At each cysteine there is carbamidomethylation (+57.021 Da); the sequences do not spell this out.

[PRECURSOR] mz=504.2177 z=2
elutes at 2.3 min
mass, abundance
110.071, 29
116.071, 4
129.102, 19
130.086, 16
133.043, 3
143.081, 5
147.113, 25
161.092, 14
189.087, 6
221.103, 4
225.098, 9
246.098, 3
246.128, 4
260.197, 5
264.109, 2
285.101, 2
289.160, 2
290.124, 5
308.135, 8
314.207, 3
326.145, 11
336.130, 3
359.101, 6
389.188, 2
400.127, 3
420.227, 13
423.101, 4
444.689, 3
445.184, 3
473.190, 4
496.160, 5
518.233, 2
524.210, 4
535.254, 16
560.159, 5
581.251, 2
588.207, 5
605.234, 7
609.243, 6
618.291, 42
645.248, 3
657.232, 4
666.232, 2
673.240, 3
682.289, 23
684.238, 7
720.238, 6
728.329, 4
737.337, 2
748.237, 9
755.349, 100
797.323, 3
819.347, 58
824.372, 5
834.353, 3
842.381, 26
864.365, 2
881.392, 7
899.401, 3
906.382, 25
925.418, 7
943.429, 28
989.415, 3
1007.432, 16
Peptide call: TSHM[+15.9949]DCIK [99%]
Modifications: oxidation on M4 | Theoretical neutral mass: 1006.4212 Da | Precursor mass error: -0.4 ppm | Share of listed intensity explained: 77% | Cleavages seen: 7 of 7
Labelled peaks: {"y1 +K": 147.113, "y2 +I": 260.197, "y3 +C": 420.227, "y4 +D": 535.254, "y5 +M[+15.9949]": 682.289, "y6 +H": 819.347, "y7 +S": 906.382, "b2 +TS": 189.087, "b3 +H": 326.145, "b5 +M[+15.9949]D": 588.207, "b6 +C": 748.237, "y1-H2O": 129.102, "y1-NH3": 130.086, "y5-CH4SO": 618.291, "y6-CH4SO": 755.349, "y7-CH4SO": 842.381, "y7-H2O 2+": 444.689, "y7-NH3 2+": 445.184, "b3-H2O": 308.135, "b5-CH4SO": 524.210, "b6-CH4SO": 684.238, "b7-CH4SO": 797.323, "a2": 161.092, "precursor": 1007.432, "int SH": 225.098, "int HM[+15.9949]": 285.101, "int HM[+15.9949]D": 400.127, "int M[+15.9949]DC": 423.101, "int HM[+15.9949]DC": 560.159, "H immonium": 110.071, "C(cam) immonium": 133.043}

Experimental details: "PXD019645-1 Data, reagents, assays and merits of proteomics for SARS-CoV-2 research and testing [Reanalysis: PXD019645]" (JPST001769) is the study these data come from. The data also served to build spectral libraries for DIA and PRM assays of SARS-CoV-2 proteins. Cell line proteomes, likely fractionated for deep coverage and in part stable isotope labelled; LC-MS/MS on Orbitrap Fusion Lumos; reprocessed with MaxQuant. Digestion protease: trypsin. The peptides were measured on Orbitrap Fusion Lumos.